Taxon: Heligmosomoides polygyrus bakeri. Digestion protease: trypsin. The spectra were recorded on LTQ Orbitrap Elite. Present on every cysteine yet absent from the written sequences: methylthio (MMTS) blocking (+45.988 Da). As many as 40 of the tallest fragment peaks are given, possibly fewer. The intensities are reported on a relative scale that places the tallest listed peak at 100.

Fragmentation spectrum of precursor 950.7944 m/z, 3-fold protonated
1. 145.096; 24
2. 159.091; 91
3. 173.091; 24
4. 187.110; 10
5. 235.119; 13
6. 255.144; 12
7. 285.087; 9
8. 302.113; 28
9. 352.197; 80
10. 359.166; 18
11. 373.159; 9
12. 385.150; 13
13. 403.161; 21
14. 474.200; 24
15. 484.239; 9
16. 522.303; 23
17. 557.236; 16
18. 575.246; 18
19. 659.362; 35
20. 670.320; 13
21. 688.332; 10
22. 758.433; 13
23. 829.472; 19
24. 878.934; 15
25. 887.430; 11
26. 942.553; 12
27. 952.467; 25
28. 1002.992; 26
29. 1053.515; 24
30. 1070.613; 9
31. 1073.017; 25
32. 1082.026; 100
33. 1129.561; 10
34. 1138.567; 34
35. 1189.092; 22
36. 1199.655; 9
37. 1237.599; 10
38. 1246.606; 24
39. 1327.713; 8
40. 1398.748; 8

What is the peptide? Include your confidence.
TAWDTLGTTFNDEAQQ[Deamidated]QLAVHGLPHV
Certainty: fairly confident
Runners-up: TAWDTLGTTFNDEAQ[Deamidated]QQLAVHGLPHV (doubtful)
Same sequence; the site is what is uncertain.

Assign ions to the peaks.
a2+ (145.096); W immonium (159.091); b2+ (173.091); int PH (235.119); y2+ (255.144); int WD (302.113); y3+ (352.197); int WDT-H2O (385.150); int WDT (403.161); b4+ (474.200); y5+ (522.303); b5-H2O+ (557.236); b5+ (575.246); y6+ (659.362); b6-H2O+ (670.320); b6+ (688.332); y7+ (758.433); y8+ (829.472); y16++ (878.934); y9+ (942.553); y17++ (952.467); y18++ (1002.992); y19++ (1053.515); y10+ (1070.613); y20-H2O++ (1073.017); y20++ (1082.026); y21-H2O++ (1129.561); y21++ (1138.567); y22++ (1189.092); y11+ (1199.655); y23-H2O++ (1237.599); y23++ (1246.606); y12+ (1327.713); y13+ (1398.748)

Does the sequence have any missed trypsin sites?
No, none.